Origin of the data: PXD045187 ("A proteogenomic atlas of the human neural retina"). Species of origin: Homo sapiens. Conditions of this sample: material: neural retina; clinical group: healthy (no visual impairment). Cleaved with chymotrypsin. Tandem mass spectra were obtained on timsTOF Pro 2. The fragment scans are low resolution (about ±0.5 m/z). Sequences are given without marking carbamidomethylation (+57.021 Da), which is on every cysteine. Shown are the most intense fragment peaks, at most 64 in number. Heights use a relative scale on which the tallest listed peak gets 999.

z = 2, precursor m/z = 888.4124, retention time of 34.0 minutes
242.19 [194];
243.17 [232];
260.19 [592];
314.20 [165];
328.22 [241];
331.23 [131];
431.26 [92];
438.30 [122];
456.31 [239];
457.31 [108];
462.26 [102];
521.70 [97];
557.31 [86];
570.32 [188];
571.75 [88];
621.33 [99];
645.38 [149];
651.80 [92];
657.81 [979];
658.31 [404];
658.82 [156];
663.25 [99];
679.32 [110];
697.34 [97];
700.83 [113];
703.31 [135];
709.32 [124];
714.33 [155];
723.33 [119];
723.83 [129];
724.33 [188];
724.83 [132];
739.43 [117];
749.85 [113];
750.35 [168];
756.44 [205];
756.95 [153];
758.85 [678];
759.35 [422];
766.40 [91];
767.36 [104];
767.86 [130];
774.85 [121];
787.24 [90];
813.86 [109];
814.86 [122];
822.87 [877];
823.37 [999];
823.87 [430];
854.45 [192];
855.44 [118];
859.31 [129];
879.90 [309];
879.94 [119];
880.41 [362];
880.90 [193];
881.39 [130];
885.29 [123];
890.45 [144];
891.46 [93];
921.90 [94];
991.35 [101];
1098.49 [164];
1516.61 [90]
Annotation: 242.19 [y2-H2O+] | 243.17 [y2-NH3+] | 260.19 [y2+] | 314.20 [y3-NH3+] | 328.22 [b3+] | 331.23 [y3+] | 438.30 [b4-H2O+] | 456.31 [b4+] | 462.26 [y4+] | 657.81 [b11++] | 723.33 [b12++] | 724.83 [y12++] | 739.43 [b6+] | 758.85 [b13++] | 822.87 [b14++ or y14-H2O++] | 854.45 [b7+] | 855.44 [b7+ iso1] | 879.90 [prec-H2O++] | 1098.49 [b9+] | 1516.61 [b13+]
Suggested sequence: LDVKPWDDETDMAQL
Confidence in the match: very high, 99%
Modified residues: none
Formula: C77H118N18O28S
Calculated mass: 1774.8084 Da
Precursor mass error: +1.1 ppm
Intensity explained: 44%
Bond coverage: 8 of 14
Source protein: Elongation factor 1-delta (EEF1D, P29692)
Protein positions: 200-214
Species: Homo sapiens
Residues whose order the peaks leave open: L1-V3, P5-W6, D8-E9, T10-D11, Q14-L15